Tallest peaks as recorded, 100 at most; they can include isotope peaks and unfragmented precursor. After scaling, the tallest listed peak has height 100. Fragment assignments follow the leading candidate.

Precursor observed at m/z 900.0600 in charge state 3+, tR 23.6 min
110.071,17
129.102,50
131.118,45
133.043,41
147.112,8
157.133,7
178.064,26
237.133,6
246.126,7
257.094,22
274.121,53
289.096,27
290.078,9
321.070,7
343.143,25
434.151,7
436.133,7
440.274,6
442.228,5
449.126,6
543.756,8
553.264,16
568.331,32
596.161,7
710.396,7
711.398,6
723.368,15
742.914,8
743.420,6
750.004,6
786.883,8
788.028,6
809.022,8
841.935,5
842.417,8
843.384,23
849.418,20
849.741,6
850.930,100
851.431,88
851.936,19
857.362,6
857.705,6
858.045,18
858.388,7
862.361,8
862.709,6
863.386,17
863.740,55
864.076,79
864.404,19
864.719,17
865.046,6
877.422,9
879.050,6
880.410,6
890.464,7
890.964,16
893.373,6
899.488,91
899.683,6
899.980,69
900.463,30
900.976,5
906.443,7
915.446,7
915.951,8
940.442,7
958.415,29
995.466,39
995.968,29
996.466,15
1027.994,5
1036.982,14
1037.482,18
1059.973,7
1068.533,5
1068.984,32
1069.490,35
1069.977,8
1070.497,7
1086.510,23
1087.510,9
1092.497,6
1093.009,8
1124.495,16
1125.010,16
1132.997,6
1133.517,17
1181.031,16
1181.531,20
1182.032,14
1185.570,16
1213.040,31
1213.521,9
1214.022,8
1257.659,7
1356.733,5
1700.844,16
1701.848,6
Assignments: 110.071: Imm-H, 129.102: y1-18, 133.043: Imm-C(cam), 147.112: y1, 246.126: a2, 274.121: b2, 289.096: int(C[Carbamidomethyl]Q), 290.078: int(C[Carbamidomethyl]E), 321.070: int(C[Carbamidomethyl]C[Carbamidomethyl]), 434.151: b3, 436.133: int(C[Carbamidomethyl]QM[Oxidation]), 440.274: y3, 449.126: int(C[Carbamidomethyl]C[Carbamidomethyl]Q), 543.756: y8(2+), 568.331: y4, 596.161: int(C[Carbamidomethyl]C[Carbamidomethyl]QM[Oxidation]), 723.368: y11(2+), 809.022: y19(3+), 841.935: y14-18(2+), 842.417: y14-17(2+), 843.384: y6, 850.930: y14(2+), 851.431: y14(2+) M+1, 851.936: y14(2+) M+2, 862.361: b14-17(2+), 906.443: y15-18(2+), 915.446: y15(2+), 915.951: y15(2+) M+1, 958.415: y7, 995.466: y16(2+), 995.968: y16(2+) M+1, 996.466: y16(2+) M+2, 1036.982: y17-64(2+), 1037.482: y17-64(2+) M+1, 1059.973: y17-18(2+), 1068.984: y17(2+), 1069.490: y17(2+) M+1, 1086.510: y8, 1087.510: y8 M+1, 1124.495: y18-17(2+), 1132.997: y18(2+), 1181.031: y19-64(2+), 1181.531: y19-64(2+) M+1, 1182.032: y19-64(2+) M+2, 1185.570: y9, 1213.040: y19(2+), 1700.844: y14, 1701.848: y14 M+1
Top candidate: LC[Carbamidomethyl]C[Carbamidomethyl]QM[Oxidation]C[Carbamidomethyl]EPGTFLVKDC[Carbamidomethyl]DQHRK
Estimated confidence: 99%
Mods: carbamidomethylation on C2, carbamidomethylation on C3, oxidation on M5, carbamidomethylation on C6 and carbamidomethylation on C16
Monoisotopic mass: 2697.1590 Da
Precursor mass error: -0.3 ppm
Intensity explained: 54%
Cleavages seen: 14 of 20
Neutral mass: 2697.158 Da
Order not shown by the fragments: L1-C2, P8-T10, F11-L12, C16-D17, H19-R20

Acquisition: The sample originates from Homo sapiens. Sample conditions: material: urine; clinical group: healthy; extract: protein fraction (ultrafiltration retentate, digested); fraction: fraction 7-9; method: LC-MS/MS, Q Exactive. The fragmentation method was HCD.